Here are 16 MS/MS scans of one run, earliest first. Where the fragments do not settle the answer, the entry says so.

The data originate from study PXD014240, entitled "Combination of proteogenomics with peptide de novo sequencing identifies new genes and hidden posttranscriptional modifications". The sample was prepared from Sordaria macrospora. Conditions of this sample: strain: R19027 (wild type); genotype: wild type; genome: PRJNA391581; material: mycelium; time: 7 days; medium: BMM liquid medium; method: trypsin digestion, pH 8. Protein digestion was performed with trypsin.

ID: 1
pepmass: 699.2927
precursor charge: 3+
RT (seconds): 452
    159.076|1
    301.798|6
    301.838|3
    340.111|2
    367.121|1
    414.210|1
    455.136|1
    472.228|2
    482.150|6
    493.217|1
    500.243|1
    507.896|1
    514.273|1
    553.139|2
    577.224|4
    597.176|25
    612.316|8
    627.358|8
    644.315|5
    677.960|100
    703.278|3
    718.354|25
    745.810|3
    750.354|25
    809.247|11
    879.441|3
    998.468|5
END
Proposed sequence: GTGEDDPDTSRHDIM(ox)AQGR with a sodium ion in place of a proton (+21.982 Da) (unlocalised)
Probability: 40%
Next best: none found
Assigned peaks:
677.960: prec-CH4SO 3+
597.176: b6
718.354: y13-CH4SO 2+
750.354: y13 2+
809.247: b8
612.316: y11-CH4SO 2+
627.358: y6-CH4SO
482.150: b5
644.315: y11 2+
577.224: b11 2+
703.278: b13 2+
879.441: y8-CH4SO
472.228: y8 2+
367.121: b4
159.076: b2
414.210: y4-NH3
514.273: y5-CH4SO

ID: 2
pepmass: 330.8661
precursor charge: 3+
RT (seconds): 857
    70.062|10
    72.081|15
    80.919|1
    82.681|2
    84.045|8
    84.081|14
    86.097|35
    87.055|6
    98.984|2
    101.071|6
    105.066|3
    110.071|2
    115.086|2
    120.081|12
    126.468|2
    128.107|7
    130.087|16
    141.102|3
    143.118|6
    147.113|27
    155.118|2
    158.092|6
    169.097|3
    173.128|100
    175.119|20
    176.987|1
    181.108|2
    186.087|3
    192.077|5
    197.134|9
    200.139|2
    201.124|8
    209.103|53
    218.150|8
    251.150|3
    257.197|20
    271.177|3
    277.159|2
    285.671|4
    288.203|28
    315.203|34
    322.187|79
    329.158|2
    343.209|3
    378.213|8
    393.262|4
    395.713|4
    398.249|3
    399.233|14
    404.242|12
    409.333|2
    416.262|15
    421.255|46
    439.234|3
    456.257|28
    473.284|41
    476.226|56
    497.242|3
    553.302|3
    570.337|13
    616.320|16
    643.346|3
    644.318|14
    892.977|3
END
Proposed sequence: AHIVPGQLR
Probability: 99%
Next best: none found
Assigned peaks:
322.187: b3
209.103: b2
421.255: b4
473.284: y4
86.097: L/I immonium
456.257: y4-NH3
288.203: y2
175.119: y1
72.081: V immonium
416.262: y3
399.233: y3-NH3
570.337: y5
84.045: Q-NH3 immonium
158.092: y1-NH3
101.071: Q immonium
393.262: a4
285.671: y5 2+
251.150: internal HI
271.177: y2-NH3
186.087: internal GQ
398.249: y3-H2O
110.071: H immonium
277.159: y5-NH3 2+
181.108: a2

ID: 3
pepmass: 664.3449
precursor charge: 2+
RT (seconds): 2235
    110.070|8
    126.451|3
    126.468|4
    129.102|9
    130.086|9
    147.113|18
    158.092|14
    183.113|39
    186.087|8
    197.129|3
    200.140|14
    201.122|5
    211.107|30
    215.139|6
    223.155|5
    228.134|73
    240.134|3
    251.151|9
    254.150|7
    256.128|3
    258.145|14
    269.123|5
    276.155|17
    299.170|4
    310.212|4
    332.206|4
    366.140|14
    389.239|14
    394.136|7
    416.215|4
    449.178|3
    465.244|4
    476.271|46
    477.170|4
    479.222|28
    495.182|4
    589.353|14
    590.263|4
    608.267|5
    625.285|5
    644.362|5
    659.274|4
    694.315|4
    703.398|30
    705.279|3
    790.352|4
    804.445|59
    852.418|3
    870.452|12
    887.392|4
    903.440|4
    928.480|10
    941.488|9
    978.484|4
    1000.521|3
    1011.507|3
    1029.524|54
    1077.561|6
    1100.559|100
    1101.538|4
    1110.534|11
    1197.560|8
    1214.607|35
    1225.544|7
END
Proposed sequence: LNAD(-h2o)GATNLSLEK
Probability: 85%
Next best: none found
Assigned peaks:
1100.559: y11
228.134: b2
804.445: y7
1029.524: y10
476.271: y4
183.113: internal LS-H2O
1214.607: y12
703.398: y6
211.107: b2-NH3
147.113: y1
276.155: y2
258.145: y2-H2O
158.092: internal NA-CO
589.353: y5
200.140: a2
389.239: y3
129.102: y1-H2O
130.086: y1-NH3
186.087: internal NA
608.267: b7-NH3
201.122: internal LS
299.170: b3
416.215: internal TNLS
1011.507: y10-H2O
852.418: b9

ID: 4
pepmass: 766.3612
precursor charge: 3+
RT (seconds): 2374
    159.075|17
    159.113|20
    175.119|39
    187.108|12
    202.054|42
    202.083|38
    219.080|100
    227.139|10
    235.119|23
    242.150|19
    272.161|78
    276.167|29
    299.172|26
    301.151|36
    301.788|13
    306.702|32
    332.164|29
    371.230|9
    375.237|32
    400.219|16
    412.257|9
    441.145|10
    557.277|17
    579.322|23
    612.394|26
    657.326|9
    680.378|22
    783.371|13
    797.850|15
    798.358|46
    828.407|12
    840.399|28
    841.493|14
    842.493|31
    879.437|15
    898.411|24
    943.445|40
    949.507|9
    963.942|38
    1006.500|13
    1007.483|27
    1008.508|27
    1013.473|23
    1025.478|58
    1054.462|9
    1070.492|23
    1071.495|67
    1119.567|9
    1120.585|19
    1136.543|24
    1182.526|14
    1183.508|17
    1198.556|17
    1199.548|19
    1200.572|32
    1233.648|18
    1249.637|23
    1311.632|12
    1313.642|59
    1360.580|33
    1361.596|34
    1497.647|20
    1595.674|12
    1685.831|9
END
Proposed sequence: not identified

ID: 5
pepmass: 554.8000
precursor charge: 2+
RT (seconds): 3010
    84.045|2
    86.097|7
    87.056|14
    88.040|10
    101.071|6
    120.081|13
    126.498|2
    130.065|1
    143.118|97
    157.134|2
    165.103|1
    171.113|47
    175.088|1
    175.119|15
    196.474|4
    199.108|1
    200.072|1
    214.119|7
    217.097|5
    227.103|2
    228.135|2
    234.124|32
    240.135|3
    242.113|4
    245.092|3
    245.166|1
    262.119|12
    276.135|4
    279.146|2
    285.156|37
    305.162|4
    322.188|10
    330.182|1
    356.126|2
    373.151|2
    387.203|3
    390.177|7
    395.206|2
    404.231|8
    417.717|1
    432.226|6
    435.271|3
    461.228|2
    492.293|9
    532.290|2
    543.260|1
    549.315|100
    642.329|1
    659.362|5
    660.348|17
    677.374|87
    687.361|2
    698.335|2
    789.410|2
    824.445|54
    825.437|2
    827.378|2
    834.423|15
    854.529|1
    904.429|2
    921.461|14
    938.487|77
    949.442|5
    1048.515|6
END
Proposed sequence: AVNFQGGLFR
Probability: 99%
Next best: none found
Assigned peaks:
549.315: y5
143.118: a2
677.374: y6
938.487: y8
824.445: y7
171.113: b2
285.156: b3
234.124: internal NF-CO
660.348: y6-NH3
175.119: y1
921.461: y8-NH3
87.056: N immonium
120.081: F immonium
262.119: internal NF
322.188: y2
492.293: y4
404.231: a4
214.119: internal VN
390.177: internal NFQ
86.097: L/I immonium
432.226: b4
101.071: Q immonium
276.135: internal FQ
305.162: y2-NH3
435.271: y3
84.045: Q-NH3 immonium
532.290: y5-NH3
228.135: internal GGL
461.228: y8-NH3 2+
543.260: b5-NH3

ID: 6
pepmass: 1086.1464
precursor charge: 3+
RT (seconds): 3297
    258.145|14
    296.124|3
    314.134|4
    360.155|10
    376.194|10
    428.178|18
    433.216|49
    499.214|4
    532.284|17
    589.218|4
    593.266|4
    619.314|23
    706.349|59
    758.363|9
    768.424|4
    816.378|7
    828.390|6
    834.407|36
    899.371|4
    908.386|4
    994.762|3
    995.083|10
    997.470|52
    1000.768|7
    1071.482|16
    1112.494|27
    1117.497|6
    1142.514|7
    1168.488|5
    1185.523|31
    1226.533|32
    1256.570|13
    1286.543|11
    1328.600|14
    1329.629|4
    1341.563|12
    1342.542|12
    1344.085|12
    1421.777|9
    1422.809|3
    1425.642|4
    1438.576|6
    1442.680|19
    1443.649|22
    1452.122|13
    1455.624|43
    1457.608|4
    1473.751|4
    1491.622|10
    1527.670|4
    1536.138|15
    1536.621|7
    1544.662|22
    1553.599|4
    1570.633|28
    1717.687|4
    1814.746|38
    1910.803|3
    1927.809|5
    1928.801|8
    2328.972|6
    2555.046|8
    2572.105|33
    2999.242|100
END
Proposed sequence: SVAPSENPFRQDNPFDNDNDYQSSVGGGSR
Probability: 99%
Next best: none found
Assigned peaks:
2999.242: y27
706.349: y8
997.470: y10
433.216: y5
1455.624: y14
1814.746: y17
834.407: y9
2572.105: y23
1226.533: y12
1570.633: y15
1112.494: y11
619.314: y7
1442.680: b13
428.178: internal PSEN
532.284: y6
258.145: b3
1341.563: y13
1286.543: y23 2+
360.155: internal PFD
1491.622: y27-NH3 2+
376.194: y4
1928.801: y18
1438.576: y14-NH3
1717.687: y16
1553.599: y15-NH3
1425.642: b13-NH3
899.371: y17-NH3 2+
314.134: internal PSE
1910.803: y18-H2O
296.124: internal PSE-H2O

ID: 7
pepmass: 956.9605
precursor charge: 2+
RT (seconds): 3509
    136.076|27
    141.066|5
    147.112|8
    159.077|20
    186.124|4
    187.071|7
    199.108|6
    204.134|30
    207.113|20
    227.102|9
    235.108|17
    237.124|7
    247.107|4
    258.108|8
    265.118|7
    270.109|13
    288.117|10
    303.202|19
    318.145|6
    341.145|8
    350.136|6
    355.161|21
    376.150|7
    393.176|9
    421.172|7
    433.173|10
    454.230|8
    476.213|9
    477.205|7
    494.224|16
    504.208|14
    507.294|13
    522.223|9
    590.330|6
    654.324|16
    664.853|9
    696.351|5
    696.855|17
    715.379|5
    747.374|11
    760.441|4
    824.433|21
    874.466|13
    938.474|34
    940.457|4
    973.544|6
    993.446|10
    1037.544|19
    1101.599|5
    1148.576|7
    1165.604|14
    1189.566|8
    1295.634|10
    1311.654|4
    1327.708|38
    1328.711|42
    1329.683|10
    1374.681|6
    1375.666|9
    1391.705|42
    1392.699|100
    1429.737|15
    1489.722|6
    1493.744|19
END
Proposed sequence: YAN(deam)ATPEQVNGLM(ox)GFVGK
Probability: 99%
Next best: none found
Assigned peaks:
1328.711: y13-CH4SO isotope
1391.705: y13
1327.708: y13-CH4SO
938.474: y9
204.134: y2
136.076: Y immonium
824.433: y8
355.161: internal PEQ
207.113: a2
303.202: y3
1037.544: y10
235.108: b2
654.324: y6
494.224: a5
504.208: b5-H2O
1165.604: y11
507.294: y5
270.109: internal N(deam)AT-H2O
288.117: internal N(deam)AT
393.176: a4
522.223: b5
258.108: internal AN(deam)A
147.112: y1
454.230: internal PEQV
421.172: b4
1148.576: y11-NH3
1374.681: y13-NH3
590.330: y6-CH4SO
973.544: y10-CH4SO
350.136: b3
1101.599: y11-CH4SO
696.351: y13 2+
186.124: y2-H2O
760.441: y8-CH4SO

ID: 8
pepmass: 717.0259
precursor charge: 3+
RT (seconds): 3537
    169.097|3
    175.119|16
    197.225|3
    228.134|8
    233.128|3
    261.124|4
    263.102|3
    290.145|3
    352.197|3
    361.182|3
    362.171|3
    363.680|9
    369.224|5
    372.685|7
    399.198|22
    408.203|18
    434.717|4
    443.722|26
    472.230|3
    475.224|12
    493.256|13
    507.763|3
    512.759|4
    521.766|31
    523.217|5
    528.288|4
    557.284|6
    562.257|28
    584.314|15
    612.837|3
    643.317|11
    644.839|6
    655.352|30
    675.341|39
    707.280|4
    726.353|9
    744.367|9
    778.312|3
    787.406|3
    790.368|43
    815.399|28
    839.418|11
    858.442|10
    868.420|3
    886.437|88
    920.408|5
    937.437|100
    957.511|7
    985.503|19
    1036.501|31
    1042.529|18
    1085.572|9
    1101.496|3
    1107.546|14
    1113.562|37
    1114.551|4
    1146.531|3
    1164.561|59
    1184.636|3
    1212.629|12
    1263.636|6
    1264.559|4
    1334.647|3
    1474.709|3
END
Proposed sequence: GEITGVLT(ph)LEAVAKFSYDR
Probability: 35%
Next best: GEIT(ph)GVLTLEAVAKFSYDR (confidence 10%)
Assigned peaks (best match):
886.437: y7
1164.561: b11
815.399: y6
443.722: y7 2+
399.198: y6-H2O 2+
985.503: y8
408.203: y6 2+
175.119: y1
493.256: y8 2+
1263.636: b12
557.284: b6
523.217: y4-NH3
434.717: y7-H2O 2+
290.145: y2
1334.647: b13
1146.531: b11-H2O
868.420: y7-H2O

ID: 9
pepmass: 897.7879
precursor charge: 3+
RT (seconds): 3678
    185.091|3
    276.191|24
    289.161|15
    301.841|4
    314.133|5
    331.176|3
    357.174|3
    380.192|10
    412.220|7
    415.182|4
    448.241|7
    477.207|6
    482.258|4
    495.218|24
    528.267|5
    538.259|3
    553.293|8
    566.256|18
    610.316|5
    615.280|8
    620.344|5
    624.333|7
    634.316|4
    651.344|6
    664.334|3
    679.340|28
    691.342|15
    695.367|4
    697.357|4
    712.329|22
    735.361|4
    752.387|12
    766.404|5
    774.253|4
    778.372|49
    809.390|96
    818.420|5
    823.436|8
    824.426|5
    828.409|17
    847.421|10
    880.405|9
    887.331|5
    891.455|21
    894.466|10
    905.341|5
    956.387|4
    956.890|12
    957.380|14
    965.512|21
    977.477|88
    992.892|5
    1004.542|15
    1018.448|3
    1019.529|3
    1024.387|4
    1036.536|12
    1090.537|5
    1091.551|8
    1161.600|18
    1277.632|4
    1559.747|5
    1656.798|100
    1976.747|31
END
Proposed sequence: QAPEIAAAAAAAPPGQN(deam)ALPAPPPNDNR
Probability: 75%
Next best: QAPEIAAAAAAAPPGQ(deam)NALPAPPPNDNR (confidence 10%)
Assigned peaks (best match):
809.390: y7
977.477: y9
495.218: internal PPGQN(deam)
712.329: y6
965.512: b11
1161.600: y11
566.256: internal PPGQN(deam)A
828.409: y16 2+
289.161: y2
1036.536: b12
752.387: b8
380.192: internal PPGQ
894.466: b10
823.436: b9
553.293: internal PEIAAA
615.280: y5
610.316: b6
735.361: b8-NH3
482.258: internal PEIAA
664.334: b7-NH3
1019.529: b12-NH3

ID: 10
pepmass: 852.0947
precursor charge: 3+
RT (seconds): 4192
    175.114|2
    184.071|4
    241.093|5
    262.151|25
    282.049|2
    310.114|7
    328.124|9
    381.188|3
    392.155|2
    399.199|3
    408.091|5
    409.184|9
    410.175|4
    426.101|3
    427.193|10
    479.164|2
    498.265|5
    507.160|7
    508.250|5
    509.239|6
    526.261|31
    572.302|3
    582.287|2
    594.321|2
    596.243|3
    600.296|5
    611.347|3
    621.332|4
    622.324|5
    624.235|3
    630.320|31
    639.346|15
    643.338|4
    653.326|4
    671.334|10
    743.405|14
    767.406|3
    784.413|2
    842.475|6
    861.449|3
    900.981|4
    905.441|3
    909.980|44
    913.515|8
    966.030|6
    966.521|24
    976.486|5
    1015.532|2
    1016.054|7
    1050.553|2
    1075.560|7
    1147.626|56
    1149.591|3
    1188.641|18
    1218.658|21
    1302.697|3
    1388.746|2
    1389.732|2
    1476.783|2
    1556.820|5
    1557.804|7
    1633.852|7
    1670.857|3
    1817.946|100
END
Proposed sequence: NS(ph)GSVVIPSTGSGIAPHAVLPGVDSR
Probability: 95%
Next best: none found
Assigned peaks:
1817.946: y19
1147.626: y11
630.320: y6
526.261: b6-H3PO4
262.151: y2
1218.658: y12
639.346: b7-H3PO4
743.405: y7
427.193: b5-H3PO4
328.124: b4-H3PO4
913.515: y9
1633.852: y17
507.160: b5-H2O
966.030: y20 2+
842.475: y8
241.093: b3-H3PO4
408.091: b4-H2O
900.981: y19-NH3 2+
184.071: b2-H3PO4
426.101: b4
596.243: a6
624.235: b6
1050.553: y10
1388.746: y14
282.049: b2

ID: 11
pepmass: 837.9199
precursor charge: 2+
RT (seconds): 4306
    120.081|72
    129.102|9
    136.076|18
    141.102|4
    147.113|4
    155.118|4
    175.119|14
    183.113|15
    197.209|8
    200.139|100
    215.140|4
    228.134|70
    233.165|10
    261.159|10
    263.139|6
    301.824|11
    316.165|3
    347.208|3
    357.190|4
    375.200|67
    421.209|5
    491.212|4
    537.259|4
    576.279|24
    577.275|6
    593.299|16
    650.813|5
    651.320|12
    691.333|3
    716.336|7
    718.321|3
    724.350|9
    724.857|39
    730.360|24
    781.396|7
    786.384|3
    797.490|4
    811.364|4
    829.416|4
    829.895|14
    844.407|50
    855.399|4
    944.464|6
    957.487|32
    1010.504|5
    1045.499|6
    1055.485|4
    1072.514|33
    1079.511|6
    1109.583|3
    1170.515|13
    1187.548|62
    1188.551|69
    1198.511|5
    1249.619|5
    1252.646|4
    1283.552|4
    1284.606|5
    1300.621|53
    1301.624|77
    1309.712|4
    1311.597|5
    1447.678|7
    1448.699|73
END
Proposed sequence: NLFLDDINHW(diox)SLR
Probability: 85%
Next best: none found
Assigned peaks:
200.139: a2
1301.624: b10 isotope
120.081: F immonium
228.134: b2
1188.551: y9 isotope
375.200: b3
1187.548: y9
1300.621: b10
844.407: y6
1072.514: y8
957.487: y7
576.279: y4-NH3
730.360: y5
593.299: y4
175.119: y1
1170.515: y9-NH3
233.165: internal LF-CO
261.159: internal LF
724.350: y11 2+
1447.678: y11
650.813: b10 2+
1283.552: b10-NH3
491.212: internal FLDD
357.190: b3-H2O
1055.485: y8-NH3
829.416: prec-NH3 2+
347.208: a3

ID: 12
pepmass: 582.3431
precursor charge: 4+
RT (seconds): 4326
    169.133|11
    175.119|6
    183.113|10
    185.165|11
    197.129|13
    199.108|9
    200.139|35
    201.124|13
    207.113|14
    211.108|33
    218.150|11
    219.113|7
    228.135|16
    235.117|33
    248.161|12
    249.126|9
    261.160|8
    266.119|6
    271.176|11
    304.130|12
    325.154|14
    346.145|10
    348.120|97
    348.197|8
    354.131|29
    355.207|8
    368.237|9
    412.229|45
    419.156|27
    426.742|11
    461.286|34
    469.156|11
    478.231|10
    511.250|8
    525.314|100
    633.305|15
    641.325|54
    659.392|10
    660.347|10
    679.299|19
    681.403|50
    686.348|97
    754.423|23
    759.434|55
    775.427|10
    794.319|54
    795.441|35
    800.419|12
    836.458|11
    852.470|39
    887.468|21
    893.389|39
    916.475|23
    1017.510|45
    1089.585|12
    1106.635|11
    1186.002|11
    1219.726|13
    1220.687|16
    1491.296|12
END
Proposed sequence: AKAIFLDPHLLPTLNGVLGHAK at M+1
Probability: 99%
Next best: none found
Assigned peaks:
525.314: y5
759.434: b7
681.403: y7
412.229: y4
795.441: y8
200.139: b2
461.286: internal PHLL
201.124: y2-NH3
1219.726: b11
218.150: y2
1106.635: b10
271.176: b3
183.113: b2-NH3
355.207: y3

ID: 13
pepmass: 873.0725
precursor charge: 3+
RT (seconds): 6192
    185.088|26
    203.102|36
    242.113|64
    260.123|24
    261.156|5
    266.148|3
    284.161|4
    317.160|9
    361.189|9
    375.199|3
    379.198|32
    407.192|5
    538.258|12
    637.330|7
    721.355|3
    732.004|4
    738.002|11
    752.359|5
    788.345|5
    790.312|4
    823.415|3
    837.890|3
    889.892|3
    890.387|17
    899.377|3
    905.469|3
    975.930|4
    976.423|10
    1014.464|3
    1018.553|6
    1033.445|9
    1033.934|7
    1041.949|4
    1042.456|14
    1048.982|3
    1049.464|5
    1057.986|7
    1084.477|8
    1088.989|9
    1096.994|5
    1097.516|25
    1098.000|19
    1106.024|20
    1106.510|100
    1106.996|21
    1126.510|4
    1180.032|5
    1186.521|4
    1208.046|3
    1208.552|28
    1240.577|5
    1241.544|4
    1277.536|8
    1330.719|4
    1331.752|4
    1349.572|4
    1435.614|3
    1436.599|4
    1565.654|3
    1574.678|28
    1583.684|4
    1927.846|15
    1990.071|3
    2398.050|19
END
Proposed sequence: TTGFPSVMTIFSAPNYLDVYNNK, carrying a potassium ion in place of a proton (+37.956 Da) at an undetermined site
Probability: 90%
Next best: none found
Assigned peaks:
242.113: b3-H2O
203.102: b2
379.198: a4
1097.516: y19-NH3 2+
260.123: b3
1106.024: y19 2+
2398.050: y21-NH3
890.387: y15-NH3 2+
1927.846: y16
538.258: y4
1277.536: y10
637.330: y5
407.192: b4
261.156: y2
1096.994: y19-H2O 2+
790.312: y6
284.161: internal PSV
375.199: y3
1435.614: y12
1565.654: y13-NH3
266.148: internal PSV-H2O
1208.046: y21 2+
1048.982: y18-NH3 2+

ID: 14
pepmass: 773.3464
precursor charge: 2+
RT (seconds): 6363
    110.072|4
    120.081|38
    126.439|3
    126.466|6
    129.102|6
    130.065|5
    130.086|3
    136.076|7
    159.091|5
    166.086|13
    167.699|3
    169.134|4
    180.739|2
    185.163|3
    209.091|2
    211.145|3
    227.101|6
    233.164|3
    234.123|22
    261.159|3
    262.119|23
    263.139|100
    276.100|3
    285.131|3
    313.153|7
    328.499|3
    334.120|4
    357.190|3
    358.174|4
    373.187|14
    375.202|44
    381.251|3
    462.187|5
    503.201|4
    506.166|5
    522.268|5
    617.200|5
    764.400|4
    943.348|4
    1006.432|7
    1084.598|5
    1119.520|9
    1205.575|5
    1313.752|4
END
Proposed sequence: NFLFQGDWM(ox)QPF
Probability: 55%
Next best: NFLFQGDW(ox)MQPF (confidence 20%)
Assigned peaks (best match):
263.139: y2
375.202: b3
120.081: F immonium
262.119: b2
234.123: a2
373.187: y3-H2O
166.086: y1
159.091: W immonium
522.268: b4
506.166: internal GDWM(ox)
334.120: internal WM(ox)
358.174: b3-NH3
357.190: b3-H2O
233.164: internal FL-CO
261.159: internal FL
276.100: internal M(ox)Q

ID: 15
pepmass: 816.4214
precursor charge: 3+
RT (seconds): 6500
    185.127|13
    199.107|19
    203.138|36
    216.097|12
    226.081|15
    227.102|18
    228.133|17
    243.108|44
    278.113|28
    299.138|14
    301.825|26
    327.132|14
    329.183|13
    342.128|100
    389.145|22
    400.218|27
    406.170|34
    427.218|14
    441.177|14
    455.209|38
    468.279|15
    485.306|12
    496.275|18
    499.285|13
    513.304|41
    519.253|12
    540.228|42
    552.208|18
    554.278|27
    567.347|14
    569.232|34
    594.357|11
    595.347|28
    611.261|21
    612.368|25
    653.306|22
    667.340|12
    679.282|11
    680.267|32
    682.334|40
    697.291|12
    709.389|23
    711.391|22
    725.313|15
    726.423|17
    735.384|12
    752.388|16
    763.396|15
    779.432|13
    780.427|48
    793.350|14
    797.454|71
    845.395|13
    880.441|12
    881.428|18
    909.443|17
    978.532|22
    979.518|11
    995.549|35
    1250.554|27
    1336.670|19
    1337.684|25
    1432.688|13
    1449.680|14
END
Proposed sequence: LATNLVNAPTPEDLVQYYNQLA
Probability: 90%
Next best: none found
Assigned peaks:
342.128: internal PED
797.454: b8
780.427: b8-NH3
540.228: internal PTPED
513.304: b5
682.334: internal PEDLVQ
455.209: internal PEDL
203.138: y2
995.549: b10
406.170: internal YNQ
569.232: internal QYYN
595.347: b6-NH3
400.218: b4
554.278: internal PEDLV
1337.684: b13 isotope
612.368: b6
709.389: b7-NH3
978.532: b10-NH3
1336.670: b13
496.275: b5-NH3
726.423: b7
441.177: internal YYN
779.432: b8-H2O
185.127: b2
329.183: internal TNL
519.253: internal YNQL
485.306: a5
594.357: b6-H2O

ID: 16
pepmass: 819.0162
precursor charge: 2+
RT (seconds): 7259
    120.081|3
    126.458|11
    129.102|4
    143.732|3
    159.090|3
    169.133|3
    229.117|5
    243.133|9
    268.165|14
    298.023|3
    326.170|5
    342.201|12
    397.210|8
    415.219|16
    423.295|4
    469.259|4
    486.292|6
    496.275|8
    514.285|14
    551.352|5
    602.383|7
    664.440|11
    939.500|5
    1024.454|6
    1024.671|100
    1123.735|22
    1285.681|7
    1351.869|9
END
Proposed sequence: ATLEVVPVLLQLLTK
Probability: 90%
Next best: none found
Assigned peaks:
1024.671: y9
1123.735: y10
415.219: b4
268.165: b3-H2O
514.285: b5
342.201: internal LEV
664.440: internal PVLLQL
1351.869: y12
243.133: internal LE
496.275: b5-H2O
397.210: b4-H2O
602.383: y5
486.292: a5
551.352: internal PVLLQ
229.117: internal EV
129.102: y1-H2O
423.295: internal PVLL